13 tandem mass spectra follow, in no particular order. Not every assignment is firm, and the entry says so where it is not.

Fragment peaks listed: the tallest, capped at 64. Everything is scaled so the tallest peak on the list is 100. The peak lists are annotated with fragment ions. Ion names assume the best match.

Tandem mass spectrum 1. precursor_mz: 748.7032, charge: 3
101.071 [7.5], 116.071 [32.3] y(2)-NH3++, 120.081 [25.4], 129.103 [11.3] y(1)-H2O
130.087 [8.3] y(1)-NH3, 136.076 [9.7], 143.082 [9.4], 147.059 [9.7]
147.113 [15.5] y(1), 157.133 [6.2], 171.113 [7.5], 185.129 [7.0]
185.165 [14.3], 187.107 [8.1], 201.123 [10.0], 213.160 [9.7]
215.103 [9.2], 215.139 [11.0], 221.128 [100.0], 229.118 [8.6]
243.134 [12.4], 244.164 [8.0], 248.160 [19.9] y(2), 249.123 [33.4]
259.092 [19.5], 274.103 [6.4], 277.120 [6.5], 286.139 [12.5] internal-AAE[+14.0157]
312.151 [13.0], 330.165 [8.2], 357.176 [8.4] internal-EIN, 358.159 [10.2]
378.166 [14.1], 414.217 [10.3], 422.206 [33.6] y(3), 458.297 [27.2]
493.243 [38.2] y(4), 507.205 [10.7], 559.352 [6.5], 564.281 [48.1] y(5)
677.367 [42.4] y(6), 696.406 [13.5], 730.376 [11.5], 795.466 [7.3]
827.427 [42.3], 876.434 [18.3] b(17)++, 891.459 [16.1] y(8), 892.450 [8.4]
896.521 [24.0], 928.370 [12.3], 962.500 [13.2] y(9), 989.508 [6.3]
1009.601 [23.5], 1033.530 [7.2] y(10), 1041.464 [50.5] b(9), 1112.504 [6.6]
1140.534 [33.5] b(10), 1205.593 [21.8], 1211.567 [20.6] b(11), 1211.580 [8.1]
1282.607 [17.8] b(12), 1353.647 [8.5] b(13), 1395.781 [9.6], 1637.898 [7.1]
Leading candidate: STEINHDMLVAAAE[+14.0157]AIAAC[+71.0371]TK
P(correct): 40%
Other possibilities: -

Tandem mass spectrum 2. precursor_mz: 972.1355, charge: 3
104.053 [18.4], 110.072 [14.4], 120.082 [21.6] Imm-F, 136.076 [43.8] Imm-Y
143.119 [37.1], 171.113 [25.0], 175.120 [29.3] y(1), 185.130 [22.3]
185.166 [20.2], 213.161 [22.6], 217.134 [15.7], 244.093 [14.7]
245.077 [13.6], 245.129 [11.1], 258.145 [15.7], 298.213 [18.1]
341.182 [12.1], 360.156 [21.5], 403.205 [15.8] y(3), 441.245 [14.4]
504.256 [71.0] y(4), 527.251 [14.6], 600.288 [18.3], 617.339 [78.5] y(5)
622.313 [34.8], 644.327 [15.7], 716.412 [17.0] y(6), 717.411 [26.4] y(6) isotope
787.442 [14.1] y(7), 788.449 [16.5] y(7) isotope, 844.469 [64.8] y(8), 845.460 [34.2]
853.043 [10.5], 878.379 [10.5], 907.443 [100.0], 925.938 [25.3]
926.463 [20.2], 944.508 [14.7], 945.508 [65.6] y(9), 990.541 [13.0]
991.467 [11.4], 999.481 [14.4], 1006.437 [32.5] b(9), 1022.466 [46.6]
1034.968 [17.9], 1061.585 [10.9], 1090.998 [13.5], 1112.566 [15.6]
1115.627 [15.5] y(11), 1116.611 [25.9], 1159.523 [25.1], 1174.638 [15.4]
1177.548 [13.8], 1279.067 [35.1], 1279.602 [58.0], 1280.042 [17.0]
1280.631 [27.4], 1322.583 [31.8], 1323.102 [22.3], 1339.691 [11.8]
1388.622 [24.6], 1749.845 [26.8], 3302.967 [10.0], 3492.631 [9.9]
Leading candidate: VSDFDEALEVANNTEYGLTGAVITNNR with an M+2 precursor
P(correct): 85%
Other possibilities: -
From protein: 1-pyrroline-5-carboxylate dehydrogenase 2 (putC, P94391)

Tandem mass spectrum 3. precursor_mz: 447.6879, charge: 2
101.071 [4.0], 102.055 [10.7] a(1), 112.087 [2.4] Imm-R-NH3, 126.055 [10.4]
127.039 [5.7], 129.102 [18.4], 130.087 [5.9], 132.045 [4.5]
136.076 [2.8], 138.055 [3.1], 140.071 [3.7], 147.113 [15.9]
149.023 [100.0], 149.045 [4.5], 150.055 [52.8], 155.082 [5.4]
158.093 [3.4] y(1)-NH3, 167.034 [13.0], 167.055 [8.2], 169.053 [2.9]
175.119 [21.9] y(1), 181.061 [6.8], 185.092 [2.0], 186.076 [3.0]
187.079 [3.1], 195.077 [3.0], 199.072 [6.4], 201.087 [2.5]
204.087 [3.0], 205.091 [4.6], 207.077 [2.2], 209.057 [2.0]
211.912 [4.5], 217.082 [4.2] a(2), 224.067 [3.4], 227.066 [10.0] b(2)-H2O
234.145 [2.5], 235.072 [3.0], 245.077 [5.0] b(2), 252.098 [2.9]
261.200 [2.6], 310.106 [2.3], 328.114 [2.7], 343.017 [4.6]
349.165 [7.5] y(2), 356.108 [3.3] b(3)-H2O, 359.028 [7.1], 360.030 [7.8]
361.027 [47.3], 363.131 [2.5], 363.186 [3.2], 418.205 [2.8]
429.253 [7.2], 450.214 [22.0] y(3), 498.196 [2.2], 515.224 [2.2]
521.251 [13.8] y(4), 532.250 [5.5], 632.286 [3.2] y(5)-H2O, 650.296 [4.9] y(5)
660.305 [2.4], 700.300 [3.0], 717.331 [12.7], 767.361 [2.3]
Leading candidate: EDEATC[+71.0371]R
P(correct): 80%
Other possibilities: -

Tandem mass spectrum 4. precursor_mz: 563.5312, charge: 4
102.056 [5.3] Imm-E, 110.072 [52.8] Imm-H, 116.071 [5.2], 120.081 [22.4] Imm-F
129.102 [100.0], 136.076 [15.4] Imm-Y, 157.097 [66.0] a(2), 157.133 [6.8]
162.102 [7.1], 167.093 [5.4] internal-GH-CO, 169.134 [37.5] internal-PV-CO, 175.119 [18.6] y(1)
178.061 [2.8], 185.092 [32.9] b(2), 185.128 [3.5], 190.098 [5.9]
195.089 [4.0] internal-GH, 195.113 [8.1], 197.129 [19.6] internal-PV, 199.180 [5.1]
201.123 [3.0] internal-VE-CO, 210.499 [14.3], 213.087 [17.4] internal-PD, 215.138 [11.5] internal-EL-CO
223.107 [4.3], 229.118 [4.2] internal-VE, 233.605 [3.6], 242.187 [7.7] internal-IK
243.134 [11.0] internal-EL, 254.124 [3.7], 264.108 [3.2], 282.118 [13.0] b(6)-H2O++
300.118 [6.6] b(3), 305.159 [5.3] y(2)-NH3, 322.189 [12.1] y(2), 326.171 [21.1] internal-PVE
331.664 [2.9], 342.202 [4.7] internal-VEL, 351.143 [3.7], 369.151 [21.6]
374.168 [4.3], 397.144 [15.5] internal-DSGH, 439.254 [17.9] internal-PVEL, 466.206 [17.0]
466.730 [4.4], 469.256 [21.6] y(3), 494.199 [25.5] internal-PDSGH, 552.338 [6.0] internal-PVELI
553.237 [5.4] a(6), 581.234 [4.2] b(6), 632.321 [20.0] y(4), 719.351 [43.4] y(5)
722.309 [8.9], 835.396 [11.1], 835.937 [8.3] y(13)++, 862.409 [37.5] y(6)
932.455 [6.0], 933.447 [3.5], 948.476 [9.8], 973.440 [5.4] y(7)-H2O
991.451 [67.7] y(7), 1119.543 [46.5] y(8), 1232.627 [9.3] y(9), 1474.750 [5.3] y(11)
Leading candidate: SPDSGHPVELIKEE[Methyl]SYFFR
P(correct): 85%
Other possibilities: -
Mass error: -0.0 ppm; From protein: Methionine--tRNA ligase (metG, P37465)

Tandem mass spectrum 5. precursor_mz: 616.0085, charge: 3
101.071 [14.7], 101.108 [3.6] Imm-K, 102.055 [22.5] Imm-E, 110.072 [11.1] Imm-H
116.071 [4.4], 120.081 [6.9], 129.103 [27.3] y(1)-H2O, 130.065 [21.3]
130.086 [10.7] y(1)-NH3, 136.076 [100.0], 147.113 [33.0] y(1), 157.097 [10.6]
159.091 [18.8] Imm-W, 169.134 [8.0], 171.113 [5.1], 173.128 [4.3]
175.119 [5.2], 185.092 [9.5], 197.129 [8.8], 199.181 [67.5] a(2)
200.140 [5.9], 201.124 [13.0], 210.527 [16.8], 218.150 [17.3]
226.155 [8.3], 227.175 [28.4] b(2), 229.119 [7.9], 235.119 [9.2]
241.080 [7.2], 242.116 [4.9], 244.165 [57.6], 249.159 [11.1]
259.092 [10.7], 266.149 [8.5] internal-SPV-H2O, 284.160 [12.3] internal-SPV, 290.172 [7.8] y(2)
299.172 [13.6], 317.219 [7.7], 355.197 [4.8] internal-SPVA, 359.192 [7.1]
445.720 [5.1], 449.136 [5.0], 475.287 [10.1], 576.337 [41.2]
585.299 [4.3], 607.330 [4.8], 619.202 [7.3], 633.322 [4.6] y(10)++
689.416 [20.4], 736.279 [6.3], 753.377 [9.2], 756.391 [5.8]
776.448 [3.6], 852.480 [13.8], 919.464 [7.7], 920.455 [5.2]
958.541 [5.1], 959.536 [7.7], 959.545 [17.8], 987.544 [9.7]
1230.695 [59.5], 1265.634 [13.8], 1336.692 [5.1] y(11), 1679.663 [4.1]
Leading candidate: LLSPVAPHLAEELWE[Methyl]K
P(correct): 35%
Other possibilities: -

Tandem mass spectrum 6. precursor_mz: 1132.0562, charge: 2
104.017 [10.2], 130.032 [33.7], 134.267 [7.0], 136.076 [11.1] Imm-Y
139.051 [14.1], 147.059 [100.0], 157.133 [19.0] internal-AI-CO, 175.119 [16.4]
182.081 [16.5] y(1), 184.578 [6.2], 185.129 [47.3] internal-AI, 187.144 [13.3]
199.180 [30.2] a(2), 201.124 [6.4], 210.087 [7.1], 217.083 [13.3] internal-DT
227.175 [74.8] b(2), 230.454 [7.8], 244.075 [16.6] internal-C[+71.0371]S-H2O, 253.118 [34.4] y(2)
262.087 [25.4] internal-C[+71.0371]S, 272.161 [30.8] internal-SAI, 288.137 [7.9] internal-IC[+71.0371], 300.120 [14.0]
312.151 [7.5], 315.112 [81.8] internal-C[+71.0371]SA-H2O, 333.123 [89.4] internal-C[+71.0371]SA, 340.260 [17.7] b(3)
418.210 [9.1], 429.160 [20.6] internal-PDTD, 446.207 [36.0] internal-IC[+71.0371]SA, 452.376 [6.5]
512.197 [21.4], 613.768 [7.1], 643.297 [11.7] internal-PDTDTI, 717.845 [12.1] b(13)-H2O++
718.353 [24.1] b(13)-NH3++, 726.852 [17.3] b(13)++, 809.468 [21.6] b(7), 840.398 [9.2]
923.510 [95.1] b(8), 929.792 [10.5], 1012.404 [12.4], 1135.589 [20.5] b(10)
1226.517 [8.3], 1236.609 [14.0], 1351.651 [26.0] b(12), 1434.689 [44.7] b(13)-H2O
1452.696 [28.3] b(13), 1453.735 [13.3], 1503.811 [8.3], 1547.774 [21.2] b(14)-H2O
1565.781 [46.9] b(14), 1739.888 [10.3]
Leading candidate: ILIFGHQNPDTDTIC[+71.0371]SAIAY
P(correct): 90%
Other possibilities: -
From protein: Manganese-dependent inorganic pyrophosphatase (ppaC, P37487)

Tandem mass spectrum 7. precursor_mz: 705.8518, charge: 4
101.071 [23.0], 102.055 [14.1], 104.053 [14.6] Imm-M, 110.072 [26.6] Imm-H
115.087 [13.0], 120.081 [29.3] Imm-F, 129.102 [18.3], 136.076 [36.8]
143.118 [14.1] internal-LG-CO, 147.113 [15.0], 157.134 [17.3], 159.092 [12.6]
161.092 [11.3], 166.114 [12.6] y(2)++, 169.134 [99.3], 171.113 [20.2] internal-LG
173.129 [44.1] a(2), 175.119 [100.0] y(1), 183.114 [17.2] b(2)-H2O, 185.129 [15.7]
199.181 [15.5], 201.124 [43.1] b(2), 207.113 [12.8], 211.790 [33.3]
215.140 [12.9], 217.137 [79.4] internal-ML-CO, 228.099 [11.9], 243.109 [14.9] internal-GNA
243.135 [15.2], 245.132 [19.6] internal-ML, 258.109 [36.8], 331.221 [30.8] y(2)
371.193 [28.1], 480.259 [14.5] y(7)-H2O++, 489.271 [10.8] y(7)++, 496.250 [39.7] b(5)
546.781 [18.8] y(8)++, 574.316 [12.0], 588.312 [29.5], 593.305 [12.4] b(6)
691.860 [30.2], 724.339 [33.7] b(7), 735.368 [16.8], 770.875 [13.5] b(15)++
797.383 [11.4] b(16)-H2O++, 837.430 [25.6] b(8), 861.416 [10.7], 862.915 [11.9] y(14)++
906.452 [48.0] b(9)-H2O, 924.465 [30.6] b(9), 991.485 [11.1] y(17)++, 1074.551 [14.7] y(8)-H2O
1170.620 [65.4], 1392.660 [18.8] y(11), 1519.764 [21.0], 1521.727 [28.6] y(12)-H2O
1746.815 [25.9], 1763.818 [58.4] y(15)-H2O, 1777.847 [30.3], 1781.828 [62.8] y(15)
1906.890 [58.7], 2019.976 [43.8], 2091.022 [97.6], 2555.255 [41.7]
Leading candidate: VTHGTPMLSLGNAFNADDLRDFDRR with an M+2 precursor
P(correct): 99%
Other possibilities: -
From protein: DNA ligase (ligA, O31498)

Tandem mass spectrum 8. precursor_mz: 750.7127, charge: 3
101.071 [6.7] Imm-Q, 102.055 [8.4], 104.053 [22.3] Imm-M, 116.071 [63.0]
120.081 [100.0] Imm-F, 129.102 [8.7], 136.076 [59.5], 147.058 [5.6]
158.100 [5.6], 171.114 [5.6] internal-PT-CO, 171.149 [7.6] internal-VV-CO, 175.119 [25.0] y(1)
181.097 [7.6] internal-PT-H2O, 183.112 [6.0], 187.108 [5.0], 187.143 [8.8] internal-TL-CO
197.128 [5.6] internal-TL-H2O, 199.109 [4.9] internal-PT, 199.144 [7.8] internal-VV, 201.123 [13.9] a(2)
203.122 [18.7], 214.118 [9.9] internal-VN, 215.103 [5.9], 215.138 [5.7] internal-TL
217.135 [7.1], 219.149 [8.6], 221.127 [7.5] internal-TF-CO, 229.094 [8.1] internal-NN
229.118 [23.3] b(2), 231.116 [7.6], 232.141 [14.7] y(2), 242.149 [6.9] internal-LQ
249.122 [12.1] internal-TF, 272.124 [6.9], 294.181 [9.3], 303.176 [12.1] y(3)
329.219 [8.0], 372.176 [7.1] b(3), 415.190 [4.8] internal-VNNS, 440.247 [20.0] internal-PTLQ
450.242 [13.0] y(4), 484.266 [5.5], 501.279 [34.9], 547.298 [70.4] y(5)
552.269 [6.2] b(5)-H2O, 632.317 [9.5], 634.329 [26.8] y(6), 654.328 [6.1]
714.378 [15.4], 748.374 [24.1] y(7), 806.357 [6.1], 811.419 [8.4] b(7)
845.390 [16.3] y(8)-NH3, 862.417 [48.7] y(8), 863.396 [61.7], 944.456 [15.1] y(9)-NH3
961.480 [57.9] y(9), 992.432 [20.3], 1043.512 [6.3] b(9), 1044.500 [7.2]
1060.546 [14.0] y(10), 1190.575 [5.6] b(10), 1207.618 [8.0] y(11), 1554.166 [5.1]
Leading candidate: IDE[Methyl]PTLQMTFVVNNSPFAGR
P(correct): 90%
Other possibilities: -
Mass error: +0.5 ppm; From protein: Large ribosomal subunit assembly factor BipA (bipA, O07631)

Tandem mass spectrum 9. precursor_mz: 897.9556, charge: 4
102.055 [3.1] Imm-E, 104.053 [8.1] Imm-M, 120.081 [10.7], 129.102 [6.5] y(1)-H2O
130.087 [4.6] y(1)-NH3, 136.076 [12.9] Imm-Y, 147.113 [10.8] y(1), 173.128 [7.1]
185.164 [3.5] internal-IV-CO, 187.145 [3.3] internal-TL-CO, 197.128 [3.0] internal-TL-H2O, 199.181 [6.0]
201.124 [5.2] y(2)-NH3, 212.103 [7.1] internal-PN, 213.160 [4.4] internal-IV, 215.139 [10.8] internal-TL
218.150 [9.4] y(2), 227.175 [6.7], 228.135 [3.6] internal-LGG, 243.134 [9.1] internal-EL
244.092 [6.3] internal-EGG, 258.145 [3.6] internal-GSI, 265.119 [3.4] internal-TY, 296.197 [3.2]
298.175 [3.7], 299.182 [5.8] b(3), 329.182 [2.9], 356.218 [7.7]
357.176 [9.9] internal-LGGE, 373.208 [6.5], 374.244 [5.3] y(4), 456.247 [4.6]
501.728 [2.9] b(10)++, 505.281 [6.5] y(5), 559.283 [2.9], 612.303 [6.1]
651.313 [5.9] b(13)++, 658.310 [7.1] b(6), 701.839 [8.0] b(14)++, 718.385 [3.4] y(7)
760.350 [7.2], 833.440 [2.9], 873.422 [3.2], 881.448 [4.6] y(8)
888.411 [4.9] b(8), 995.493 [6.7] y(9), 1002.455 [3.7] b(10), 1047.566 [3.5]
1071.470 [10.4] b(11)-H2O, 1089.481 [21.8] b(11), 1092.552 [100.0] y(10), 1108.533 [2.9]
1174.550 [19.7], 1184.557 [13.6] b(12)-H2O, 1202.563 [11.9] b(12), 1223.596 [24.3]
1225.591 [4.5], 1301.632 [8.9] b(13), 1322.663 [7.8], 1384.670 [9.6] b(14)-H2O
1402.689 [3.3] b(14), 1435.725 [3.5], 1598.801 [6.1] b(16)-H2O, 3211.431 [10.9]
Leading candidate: AARPMMTEGGSIVTLTYLGGELVM[Oxidation]PNYNVMGVAK with an M+2 precursor
P(correct): 90%
Other possibilities: -
From protein: Enoyl-[acyl-carrier-protein] reductase [NADH] FabI (fabI, P54616)

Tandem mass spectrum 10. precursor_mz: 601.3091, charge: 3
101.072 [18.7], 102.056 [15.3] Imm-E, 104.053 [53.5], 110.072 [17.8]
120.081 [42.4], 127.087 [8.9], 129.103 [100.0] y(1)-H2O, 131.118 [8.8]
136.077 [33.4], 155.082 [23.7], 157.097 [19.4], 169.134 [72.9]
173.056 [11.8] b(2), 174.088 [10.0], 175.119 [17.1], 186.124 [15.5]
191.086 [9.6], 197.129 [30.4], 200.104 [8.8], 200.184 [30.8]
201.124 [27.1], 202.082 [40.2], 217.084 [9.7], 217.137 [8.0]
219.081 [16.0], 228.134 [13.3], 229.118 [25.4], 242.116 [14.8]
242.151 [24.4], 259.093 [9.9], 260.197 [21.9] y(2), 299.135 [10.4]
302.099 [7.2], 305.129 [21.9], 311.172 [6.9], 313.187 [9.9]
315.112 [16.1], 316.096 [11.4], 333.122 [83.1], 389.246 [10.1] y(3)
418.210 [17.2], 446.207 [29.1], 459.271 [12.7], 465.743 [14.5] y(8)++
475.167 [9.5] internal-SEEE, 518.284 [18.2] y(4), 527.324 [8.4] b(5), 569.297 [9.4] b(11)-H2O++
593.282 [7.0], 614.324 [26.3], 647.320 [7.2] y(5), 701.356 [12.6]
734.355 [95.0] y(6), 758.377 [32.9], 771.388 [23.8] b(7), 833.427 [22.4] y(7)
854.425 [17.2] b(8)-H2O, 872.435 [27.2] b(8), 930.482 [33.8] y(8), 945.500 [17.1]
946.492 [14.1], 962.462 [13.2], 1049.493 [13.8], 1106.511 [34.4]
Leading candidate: N[Deamidated]GIKLDETPVSEEELK
P(correct): 98%
Other possibilities: -
Mass error: +3.4 ppm; From protein: D-alanine aminotransferase (dat, O07597)

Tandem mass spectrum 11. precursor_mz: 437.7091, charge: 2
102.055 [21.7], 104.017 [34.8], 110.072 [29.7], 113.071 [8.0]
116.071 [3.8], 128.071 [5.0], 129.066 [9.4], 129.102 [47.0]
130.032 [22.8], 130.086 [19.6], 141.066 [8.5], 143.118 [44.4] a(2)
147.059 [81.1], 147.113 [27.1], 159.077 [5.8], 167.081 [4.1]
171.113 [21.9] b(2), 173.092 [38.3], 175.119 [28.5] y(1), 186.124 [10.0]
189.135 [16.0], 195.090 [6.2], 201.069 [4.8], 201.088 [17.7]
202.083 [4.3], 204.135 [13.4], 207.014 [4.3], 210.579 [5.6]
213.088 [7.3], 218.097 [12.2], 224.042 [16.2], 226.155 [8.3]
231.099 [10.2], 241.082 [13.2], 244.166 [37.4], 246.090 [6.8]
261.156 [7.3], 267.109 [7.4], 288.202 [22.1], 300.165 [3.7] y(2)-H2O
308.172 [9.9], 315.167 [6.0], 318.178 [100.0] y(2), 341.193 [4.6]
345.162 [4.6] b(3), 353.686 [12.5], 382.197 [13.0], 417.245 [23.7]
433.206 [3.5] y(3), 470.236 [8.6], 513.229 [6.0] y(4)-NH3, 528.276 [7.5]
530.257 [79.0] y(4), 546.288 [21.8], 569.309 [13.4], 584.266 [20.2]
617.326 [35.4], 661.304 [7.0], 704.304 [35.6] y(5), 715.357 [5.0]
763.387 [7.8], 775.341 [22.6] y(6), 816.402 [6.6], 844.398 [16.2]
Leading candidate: VAC[+71.0371]PDE[+14.0157]R
P(correct): 35%
Other possibilities: -

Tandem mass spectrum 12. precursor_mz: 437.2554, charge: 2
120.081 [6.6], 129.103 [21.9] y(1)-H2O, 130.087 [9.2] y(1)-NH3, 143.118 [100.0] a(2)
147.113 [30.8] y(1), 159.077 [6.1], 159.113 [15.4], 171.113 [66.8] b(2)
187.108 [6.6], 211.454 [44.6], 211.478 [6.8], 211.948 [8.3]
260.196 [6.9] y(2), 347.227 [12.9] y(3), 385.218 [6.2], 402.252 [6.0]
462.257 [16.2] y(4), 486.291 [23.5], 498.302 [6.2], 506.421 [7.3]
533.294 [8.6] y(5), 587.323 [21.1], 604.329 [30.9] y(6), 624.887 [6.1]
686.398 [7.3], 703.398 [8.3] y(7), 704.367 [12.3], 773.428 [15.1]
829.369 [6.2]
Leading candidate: VAVAAN[Deamidated]SLK
P(correct): 98%
Other possibilities: -
Mass error: -0.6 ppm; From protein: DNA-directed RNA polymerase subunit beta' (rpoC, P37871)

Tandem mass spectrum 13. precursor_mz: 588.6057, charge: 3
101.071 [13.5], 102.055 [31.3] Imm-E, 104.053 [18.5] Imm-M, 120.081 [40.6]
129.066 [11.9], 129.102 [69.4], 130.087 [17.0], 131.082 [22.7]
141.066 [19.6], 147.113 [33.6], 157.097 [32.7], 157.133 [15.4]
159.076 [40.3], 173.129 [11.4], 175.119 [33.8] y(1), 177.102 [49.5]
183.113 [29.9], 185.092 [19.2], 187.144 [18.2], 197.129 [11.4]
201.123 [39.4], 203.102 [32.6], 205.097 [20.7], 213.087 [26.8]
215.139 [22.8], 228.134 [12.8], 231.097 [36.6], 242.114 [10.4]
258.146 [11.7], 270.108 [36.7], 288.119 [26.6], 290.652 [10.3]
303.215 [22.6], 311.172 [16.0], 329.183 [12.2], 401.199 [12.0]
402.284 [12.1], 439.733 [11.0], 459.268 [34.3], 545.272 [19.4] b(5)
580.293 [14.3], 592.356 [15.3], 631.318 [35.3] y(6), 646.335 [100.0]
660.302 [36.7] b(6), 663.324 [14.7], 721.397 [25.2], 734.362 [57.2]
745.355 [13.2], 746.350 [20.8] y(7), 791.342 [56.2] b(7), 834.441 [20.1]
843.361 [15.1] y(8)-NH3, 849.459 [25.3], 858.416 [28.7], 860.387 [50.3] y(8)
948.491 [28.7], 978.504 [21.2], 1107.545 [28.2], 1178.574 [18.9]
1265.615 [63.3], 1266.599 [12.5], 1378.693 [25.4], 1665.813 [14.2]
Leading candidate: KGEMVDMINN[Deamidated]GNGEVR
P(correct): 85%
Other possibilities: KGEMVDMIN[Deamidated]NGNGEVR (5%)
Mass error: -1.4 ppm; From protein: Translational GTPase TypA (typA, A0AC62A2S1)

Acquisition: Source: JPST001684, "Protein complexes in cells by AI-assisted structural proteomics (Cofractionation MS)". The sample under study is from Bacillus subtilis subsp. subtilis str. 168. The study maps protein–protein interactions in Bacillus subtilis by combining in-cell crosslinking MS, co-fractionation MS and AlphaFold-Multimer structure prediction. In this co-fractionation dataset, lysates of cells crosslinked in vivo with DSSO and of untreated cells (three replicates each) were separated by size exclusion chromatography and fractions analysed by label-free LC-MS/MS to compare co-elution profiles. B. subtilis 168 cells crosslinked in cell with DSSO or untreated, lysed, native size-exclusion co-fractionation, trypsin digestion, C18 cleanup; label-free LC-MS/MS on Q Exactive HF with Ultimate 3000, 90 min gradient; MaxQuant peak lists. Proteins were subjected to digestion with trypsin.